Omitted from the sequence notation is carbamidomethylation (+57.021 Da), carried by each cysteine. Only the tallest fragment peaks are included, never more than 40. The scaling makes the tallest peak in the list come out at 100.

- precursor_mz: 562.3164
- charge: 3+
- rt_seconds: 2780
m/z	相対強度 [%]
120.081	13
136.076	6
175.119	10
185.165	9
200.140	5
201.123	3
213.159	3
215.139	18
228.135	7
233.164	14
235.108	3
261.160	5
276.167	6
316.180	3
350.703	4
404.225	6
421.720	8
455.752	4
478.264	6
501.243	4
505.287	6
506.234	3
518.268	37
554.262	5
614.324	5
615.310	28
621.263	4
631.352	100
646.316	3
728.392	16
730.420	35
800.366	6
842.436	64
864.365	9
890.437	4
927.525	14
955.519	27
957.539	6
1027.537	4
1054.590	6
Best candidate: TRLEDLNLVLNQTR [99%]
Molecular formula: C71H125N23O24 | Precursor mass error: +0.3 ppm | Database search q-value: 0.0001 | From protein: V-type proton ATPase subunit a (PSYICH_LOCUS10200, A0A9P0GHN4) | Position in protein: 265-278 | Observed mass: 1683.927 Da | Residues the ladder does not order: T1-D5
Ion assignments: 175.12 y1; 276.17 y2; 404.23 y3; 518.27 y4; 631.35 y5; 316.18 y5 2+; 730.42 y6; 957.54 y8; 615.31 b5; 728.39 b6; 842.44 b7; 421.72 b7 2+; 955.52 b8; 478.26 b8 2+; 1054.59 b9; 501.24 y4-NH3; 614.32 y5-NH3; 927.53 a8; 185.17 internal LV-CO; 200.14 internal LN-CO; 213.16 internal LV; 228.14 internal LN

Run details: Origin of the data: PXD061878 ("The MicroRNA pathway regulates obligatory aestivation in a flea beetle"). The sample derives from Psylliodes chrysocephalus. The sample: material: whole body, adult females (pool of 4). Digestion was done with trypsin. How were the spectra acquired? On Q Exactive, using HCD.